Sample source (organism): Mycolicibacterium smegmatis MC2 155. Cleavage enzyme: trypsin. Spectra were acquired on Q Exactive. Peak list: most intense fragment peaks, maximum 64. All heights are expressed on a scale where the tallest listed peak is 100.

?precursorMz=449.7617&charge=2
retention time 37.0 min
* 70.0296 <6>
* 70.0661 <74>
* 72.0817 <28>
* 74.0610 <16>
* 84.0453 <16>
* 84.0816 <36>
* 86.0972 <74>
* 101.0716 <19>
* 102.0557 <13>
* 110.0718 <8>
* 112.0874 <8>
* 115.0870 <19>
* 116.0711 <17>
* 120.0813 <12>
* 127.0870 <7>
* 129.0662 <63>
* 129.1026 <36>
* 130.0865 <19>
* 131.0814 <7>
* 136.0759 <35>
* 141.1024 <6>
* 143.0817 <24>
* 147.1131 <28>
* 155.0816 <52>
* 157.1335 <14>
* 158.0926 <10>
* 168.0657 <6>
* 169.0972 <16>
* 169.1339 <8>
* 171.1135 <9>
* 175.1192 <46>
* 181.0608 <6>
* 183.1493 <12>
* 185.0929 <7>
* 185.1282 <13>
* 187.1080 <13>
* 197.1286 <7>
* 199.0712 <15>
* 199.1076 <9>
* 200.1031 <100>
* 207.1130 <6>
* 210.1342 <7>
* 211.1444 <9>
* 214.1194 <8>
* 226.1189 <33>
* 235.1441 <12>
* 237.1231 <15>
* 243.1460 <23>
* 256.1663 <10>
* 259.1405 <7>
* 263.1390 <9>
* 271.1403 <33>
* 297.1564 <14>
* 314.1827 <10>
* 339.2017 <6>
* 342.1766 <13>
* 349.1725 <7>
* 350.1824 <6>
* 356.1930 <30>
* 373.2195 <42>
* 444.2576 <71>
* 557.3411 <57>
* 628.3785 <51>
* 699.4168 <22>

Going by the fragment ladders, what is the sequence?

Precursor m/z = 449.7617, charge = 2+, neutral mass = 897.509 Da.

y ladder from the C-terminus, baseline water + proton = 19.018:
y1 175.1192: +156.1014 = R
y3 373.2195: +198.1003 = a gap (could be P + T, in either order)
y4 444.2576: +71.0381 = A
y5 557.3411: +113.0835 = L/I
y6 628.3785: +71.0374 = A
y7 699.4168: +71.0383 = A
MH+ minus the last y ion: 199.10 = a gap (could be A + Q, in either order)

b ladder (N-terminus first), start = proton (1.007):
b ion 129.0662: +128.0589 = a gap (could be Q, or A + G, in either order)
b ion 200.1031: +71.0369 = A
b ion 271.1403: +71.0372 = A
b ion 342.1766: +71.0363 = A

Result: [128.0589 Da]AAALA[198.1003 Da]R, incomplete where a mass is shown. L is written for L/I.

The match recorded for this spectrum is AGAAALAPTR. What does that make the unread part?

128.0589: AG, 128.059 by calculation
198.1003: PT, 198.100 by calculation
Total: 897.503 Da calculated, 897.509 Da from the precursor.

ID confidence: 99%
Labelled peaks:
m/z 175.1192: y1
m/z 373.2195: y3
m/z 444.2576: y4
m/z 557.3411: y5
m/z 628.3785: y6
m/z 699.4168: y7
m/z 129.0662: b2
m/z 200.1031: b3
m/z 271.1403: b4
m/z 342.1766: b5
m/z 158.0926: y1-NH3
m/z 259.1405: y2-NH3
m/z 356.1930: y3-NH3
m/z 101.0716: a2
m/z 243.1460: a4
m/z 314.1827: a5
m/z 115.0870: int AA-CO
m/z 141.1024: int AP-CO
m/z 143.0817: int AA
m/z 157.1335: int AL-CO
m/z 169.0972: int AP
m/z 171.1135: int PT-CO
m/z 185.1282: int AL
m/z 199.1076: int PT
m/z 214.1194: int AAA
m/z 256.1663: int AAL
m/z 70.0661: immonium P
m/z 74.0610: immonium T
m/z 86.0972: immonium L/I
m/z 112.0874: immonium R-NH3